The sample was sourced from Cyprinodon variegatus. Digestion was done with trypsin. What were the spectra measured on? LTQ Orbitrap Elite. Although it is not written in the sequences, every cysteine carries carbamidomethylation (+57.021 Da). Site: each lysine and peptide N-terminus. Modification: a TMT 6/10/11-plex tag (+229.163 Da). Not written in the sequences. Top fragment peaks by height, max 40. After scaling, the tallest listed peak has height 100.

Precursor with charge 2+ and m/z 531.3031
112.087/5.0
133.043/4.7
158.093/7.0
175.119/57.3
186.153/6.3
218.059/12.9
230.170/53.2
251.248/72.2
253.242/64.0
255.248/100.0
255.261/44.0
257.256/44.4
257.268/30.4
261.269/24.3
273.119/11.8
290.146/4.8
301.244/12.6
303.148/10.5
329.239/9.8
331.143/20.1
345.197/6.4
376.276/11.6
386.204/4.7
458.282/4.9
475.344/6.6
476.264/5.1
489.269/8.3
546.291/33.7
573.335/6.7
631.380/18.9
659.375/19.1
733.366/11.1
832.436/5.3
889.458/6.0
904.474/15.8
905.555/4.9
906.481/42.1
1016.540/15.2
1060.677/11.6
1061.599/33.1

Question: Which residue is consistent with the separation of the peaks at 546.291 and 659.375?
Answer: The spacing comes out at 113.084. That corresponds to leucine or isoleucine (L/I), residue mass 113.084.

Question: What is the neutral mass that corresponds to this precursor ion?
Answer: 1060.592 Da. Working: subtract the proton mass 1.00728 from the m/z, then multiply by 2.

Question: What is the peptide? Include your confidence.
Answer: VCGIIDR
Est. probability: 0.99
Other candidates: none in contention

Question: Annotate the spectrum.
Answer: {"112.087": "imm(R-NH3)", "133.043": "imm(C(cam))", "158.093": "y1-NH3", "175.119": "y1", "230.170": "whole tag", "273.119": "y2-NH3", "290.146": "y2", "301.244": "a1", "329.239": "b1", "331.143": "CGI internal", "386.204": "y3-NH3", "489.269": "b2", "546.291": "b3", "573.335": "y5", "631.380": "a4", "659.375": "b4", "733.366": "y6", "1061.599": "parent"}

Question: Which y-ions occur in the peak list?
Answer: y1, y2, y5 and y6.

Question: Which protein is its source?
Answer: Eukaryotic translation initiation factor 3 subunit C (EIF3C, A0A3Q2DS51), residues 480 to 486.